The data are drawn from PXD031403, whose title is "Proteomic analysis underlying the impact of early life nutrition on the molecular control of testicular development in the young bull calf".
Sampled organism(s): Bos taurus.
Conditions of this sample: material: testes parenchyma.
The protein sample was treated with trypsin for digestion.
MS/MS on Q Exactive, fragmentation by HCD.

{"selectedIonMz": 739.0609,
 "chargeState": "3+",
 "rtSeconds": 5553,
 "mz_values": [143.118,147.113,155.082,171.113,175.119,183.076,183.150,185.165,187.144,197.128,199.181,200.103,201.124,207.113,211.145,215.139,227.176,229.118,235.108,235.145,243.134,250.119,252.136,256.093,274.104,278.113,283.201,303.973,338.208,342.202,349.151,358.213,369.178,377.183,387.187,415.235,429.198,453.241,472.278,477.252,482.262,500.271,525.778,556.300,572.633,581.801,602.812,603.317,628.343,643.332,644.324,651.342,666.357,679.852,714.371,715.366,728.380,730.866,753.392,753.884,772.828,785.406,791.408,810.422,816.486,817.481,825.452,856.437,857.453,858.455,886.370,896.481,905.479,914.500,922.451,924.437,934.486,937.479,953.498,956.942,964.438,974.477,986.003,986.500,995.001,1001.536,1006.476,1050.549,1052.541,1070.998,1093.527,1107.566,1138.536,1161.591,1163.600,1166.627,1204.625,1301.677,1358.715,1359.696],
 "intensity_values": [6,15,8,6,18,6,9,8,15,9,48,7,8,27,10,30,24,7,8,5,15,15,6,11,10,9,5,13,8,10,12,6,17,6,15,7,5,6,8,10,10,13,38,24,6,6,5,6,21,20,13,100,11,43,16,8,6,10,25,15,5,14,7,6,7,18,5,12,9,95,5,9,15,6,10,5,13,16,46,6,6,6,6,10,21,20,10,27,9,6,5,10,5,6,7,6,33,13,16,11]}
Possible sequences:
  LLN(deam)GTPLFGPPGPPAAASPFHR, 0.99
Modifications: deamidation on N3; Chemical formula: C104H155N27O27; Calculated monoisotopic mass: 2214.1586 Da; Error: +1.0 ppm; Matched intensity: 58%; Taxon: Bos taurus
Peaks accounted for: 175.119 y1+; 556.300 y4+; 643.332 y5+; 714.371 y6+; 785.406 y7+; 856.437 y8+; 953.498 y9+; 477.252 y9++; 1050.549 y10+; 525.778 y10++; 1107.566 y11+; 1204.625 y12+; 602.812 y12++; 1301.677 y13+; 651.342 y13++; 679.852 y14++; 753.392 y15++; 858.455 y17++; 995.001 y20++; 227.176 b2+; 342.202 b3+; 500.271 b5+; 914.500 b9+; 986.003 y20-H2O++; 986.500 y20-NH3++; 482.262 b5-H2O+; 896.481 b9-H2O+; 199.181 a2+; 472.278 a5+; 155.082 internal GP; 183.150 internal PL-CO; 201.124 internal LN(deam)-CO; 211.145 internal PL; 229.118 internal LN(deam); 252.136 internal GPP; 256.093 internal N(deam)GT-H2O; 274.104 internal N(deam)GT; 358.213 internal PLF; 387.187 internal LN(deam)GT; 415.235 internal PLFG; 603.317 y12++ isotope